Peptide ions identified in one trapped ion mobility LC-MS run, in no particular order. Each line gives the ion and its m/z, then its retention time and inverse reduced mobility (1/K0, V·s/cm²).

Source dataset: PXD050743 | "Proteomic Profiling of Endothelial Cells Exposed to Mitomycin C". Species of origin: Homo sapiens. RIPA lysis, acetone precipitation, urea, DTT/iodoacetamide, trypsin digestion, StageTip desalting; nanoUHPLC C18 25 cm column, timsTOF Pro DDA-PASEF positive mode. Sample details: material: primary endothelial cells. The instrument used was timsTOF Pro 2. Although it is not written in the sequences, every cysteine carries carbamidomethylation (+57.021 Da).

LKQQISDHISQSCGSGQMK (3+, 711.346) RT 10.9 min; 1/K0 = 0.897
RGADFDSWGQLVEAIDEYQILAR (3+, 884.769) RT 61.9 min; 1/K0 = 1.085
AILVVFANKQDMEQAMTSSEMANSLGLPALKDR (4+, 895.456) RT 56.4 min; 1/K0 = 1.136
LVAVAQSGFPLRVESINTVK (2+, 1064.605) RT 44.5 min; 1/K0 = 1.294
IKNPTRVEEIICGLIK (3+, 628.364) RT 46.7 min; 1/K0 = 0.868
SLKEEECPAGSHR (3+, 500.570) RT 6.5 min; 1/K0 = 0.804
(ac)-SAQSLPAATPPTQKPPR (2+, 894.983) RT 19.5 min; 1/K0 = 1.170
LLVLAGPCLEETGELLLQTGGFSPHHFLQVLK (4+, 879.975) RT 62.2 min; 1/K0 = 1.079
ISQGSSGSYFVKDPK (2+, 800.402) RT 13.9 min; 1/K0 = 1.145
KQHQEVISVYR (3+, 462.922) RT 10.7 min; 1/K0 = 0.780
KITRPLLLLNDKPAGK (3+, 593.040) RT 21.1 min; 1/K0 = 0.909
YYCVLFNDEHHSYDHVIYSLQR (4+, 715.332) RT 39.3 min; 1/K0 = 0.980
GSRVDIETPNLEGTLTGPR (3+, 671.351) RT 34.5 min; 1/K0 = 0.853
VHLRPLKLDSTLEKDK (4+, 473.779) RT 18.4 min; 1/K0 = 0.796
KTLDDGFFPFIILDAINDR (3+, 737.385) RT 63.4 min; 1/K0 = 0.896
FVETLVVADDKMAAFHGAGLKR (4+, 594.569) RT 35.9 min; 1/K0 = 0.871
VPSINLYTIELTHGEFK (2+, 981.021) RT 50.7 min; 1/K0 = 1.243
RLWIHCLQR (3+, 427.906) RT 17.5 min; 1/K0 = 0.761
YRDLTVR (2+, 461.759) RT 9.4 min; 1/K0 = 0.816
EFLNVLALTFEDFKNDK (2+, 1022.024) RT 61.6 min; 1/K0 = 1.292
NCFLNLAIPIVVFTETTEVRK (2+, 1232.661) RT 62.9 min; 1/K0 = 1.482
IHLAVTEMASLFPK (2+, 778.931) RT 52.4 min; 1/K0 = 1.088
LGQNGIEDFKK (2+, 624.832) RT 14.0 min; 1/K0 = 0.961
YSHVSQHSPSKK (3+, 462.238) RT 0.9 min; 1/K0 = 0.714
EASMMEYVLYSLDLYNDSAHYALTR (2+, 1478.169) RT 62.8 min; 1/K0 = 1.475
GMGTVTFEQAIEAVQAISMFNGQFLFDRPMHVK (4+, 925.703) RT 63.9 min; 1/K0 = 1.073
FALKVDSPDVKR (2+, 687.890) RT 19.3 min; 1/K0 = 1.031
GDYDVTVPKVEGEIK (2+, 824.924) RT 25.1 min; 1/K0 = 1.122
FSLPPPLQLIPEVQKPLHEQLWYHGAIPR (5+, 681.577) RT 59.3 min; 1/K0 = 1.004
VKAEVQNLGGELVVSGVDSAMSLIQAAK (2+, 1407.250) RT 62.2 min; 1/K0 = 1.466
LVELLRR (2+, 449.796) RT 19.3 min; 1/K0 = 0.814
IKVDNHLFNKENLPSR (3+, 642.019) RT 20.7 min; 1/K0 = 0.888
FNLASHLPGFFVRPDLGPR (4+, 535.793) RT 52.7 min; 1/K0 = 0.870
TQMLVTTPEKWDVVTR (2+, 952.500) RT 37.5 min; 1/K0 = 1.152